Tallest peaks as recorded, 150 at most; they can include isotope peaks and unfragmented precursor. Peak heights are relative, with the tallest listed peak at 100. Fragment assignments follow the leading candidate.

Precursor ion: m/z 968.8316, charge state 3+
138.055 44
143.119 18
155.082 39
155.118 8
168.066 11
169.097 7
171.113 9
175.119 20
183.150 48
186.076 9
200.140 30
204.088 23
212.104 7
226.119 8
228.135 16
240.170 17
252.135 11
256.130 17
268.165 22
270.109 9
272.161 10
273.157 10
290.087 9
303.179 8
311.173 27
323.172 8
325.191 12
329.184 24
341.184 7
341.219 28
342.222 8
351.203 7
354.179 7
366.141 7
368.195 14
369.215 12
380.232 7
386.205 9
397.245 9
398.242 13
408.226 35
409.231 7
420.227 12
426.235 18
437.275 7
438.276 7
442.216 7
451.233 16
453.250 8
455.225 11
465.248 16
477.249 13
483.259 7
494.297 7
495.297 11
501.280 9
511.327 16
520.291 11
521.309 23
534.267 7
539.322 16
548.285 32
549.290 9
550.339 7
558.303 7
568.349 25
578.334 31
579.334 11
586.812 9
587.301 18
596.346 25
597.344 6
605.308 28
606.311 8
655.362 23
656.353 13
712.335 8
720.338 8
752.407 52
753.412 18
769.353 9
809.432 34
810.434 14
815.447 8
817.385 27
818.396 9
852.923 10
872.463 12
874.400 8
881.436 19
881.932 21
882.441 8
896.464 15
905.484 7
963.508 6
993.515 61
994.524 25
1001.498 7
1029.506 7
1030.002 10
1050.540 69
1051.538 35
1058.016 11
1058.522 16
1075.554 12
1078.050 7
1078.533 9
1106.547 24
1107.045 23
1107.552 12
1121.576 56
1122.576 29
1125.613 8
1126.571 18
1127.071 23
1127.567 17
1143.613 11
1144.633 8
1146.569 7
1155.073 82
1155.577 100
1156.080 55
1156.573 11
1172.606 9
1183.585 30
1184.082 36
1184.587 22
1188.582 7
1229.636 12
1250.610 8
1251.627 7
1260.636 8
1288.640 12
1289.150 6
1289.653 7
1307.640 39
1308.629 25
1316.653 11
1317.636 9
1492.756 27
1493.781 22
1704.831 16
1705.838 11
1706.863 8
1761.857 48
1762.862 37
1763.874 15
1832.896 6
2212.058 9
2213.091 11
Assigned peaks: 175.119 [y1+ +R], 303.179 [y3+ +GA], 501.280 [y5+ +PT], 558.303 [y6+ +G], 655.362 [y7+ +P], 752.407 [y8+ +P], 809.432 [y9+ +G], 896.464 [y10+ +S], 993.515 [y11+ +P], 1050.540 [y12+ +G], 1121.576 [y13+ +A], 1250.610 [y14+ +E], 1307.640 [y15+ +G], 1492.756 [y16+ +K(+57.02)], 1761.857 [y19+ +PGD], 881.436 [y19++], 1832.896 [y20+ +A], 1029.506 [y23++ +PAG], 1058.016 [y24++ +G], 2212.058 [y25+ +P], 1106.547 [y25++], 1155.073 [y26++ +P], 1183.585 [y27++ +G], 1288.640 [y29++ +PI], 171.113 [b2+ +GL], 272.161 [b3+ +T], 329.184 [b4+ +G], 426.235 [b5+ +P], 539.322 [b6+ +I], 596.346 [b7+ +G], 1143.613 [b14+], 368.195 [y8-NH3++], 1146.569 [y26-NH3++], 311.173 [b4-H2O+], 408.226 [b5-H2O+], 521.309 [b6-H2O+], 578.334 [b7-H2O+], 1125.613 [b14-H2O+], 143.119 [a2+], 398.242 [a5+], 511.327 [a6+], 568.349 [a7+], 155.082 [int(GP)], 169.097 [int(PA)], 226.119 [int(GPA)], 252.135 [int(GPP)], 256.130 [int(TGP)], 268.165 [int(GPI)], 270.109 [int(PGD)], 323.172 [int(PGPA)], 325.191 [int(GPIG)], 369.215 [int(LTGP)], 420.227 [int(PPGPA)], 451.233 [int(PGPAGA)], 455.225 [int(PGDK(+57.02))], 477.249 [int(PPGPAG)], 409.231 [b5-H2O+ isotope], 579.334 [b7-H2O+ isotope], 597.344 [b7+ isotope], 753.412 [y8+ isotope], 810.434 [y9+ isotope], 881.932 [y19++ isotope], 882.441 [y19++ 2nd isotope], 994.524 [y11+ isotope], 1030.002 [y23++ isotope], 1051.538 [y12+ isotope], 1058.522 [y24++ isotope], 1107.045 [y25++ isotope], 1107.552 [y25++ 2nd isotope], 1122.576 [y13+ isotope], 1155.577 [y26++ isotope], 1156.080 [y26++ 2nd isotope], 1156.573 [y26++ 3rd isotope], 1184.082 [y27++ isotope], 1184.587 [y27++ 2nd isotope], 1289.150 [y29++ isotope], 1289.653 [y29++ 2nd isotope], 1762.862 [y19+ isotope], 1763.874 [y19+ 2nd isotope]
Likeliest peptide: GLTGPIGPPGPAGAPGDK(+57.02)GEAGPSGPPGPTGAR
Assignment confidence: fair
Neutral mass: 2903.473 Da

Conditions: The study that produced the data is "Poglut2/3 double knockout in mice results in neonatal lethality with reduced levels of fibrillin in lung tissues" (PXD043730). Source species: Mus musculus. Protein cleavage by trypsin. How were the spectra acquired? On Q Exactive, using HCD.